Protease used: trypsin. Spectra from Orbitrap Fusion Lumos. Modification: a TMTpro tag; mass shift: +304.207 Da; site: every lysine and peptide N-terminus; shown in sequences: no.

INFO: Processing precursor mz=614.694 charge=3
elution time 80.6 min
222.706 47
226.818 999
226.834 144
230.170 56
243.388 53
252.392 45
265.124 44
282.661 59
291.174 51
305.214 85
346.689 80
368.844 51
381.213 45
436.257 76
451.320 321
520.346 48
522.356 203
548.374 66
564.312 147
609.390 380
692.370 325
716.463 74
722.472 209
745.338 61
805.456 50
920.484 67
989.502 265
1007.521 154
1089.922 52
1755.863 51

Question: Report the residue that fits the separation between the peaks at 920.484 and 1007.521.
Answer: Spacing 87.037 -> serine (S), residue mass 87.032.

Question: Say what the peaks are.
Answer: 451.320 (y1+) | 522.356 (y2+) | 609.390 (y3+) | 722.472 (y4+) | 436.257 (b1+) | 564.312 (b2+) | 692.370 (b3+) | 805.456 (b4+) | 920.484 (b5+) | 1007.521 (b6+) | 989.502 (b6-H2O+) | 305.214 (intact tag)

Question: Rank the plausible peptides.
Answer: MQQLDSIISAK, probability 99%

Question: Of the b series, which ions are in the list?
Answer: b1, b2, b3, b4, b5 and b6.

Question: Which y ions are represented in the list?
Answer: y1, y2, y3 and y4.